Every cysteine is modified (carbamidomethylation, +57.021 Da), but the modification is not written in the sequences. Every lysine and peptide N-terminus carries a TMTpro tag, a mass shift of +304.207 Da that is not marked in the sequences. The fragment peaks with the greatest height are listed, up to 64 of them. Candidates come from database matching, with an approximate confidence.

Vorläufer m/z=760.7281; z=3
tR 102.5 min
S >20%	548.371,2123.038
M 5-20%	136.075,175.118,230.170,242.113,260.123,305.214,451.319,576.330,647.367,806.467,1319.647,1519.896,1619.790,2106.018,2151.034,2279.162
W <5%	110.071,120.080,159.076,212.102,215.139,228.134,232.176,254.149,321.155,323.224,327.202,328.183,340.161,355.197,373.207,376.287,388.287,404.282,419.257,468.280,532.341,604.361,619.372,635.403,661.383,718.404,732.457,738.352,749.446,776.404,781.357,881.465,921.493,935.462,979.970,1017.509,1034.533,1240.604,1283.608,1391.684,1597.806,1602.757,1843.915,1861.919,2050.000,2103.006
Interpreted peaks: none made
First choice: unassigned

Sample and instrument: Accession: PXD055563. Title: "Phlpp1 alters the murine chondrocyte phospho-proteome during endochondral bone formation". The sample was prepared from Mus musculus. Digestion of the proteins employed trypsin. Acquired on Orbitrap Fusion Lumos.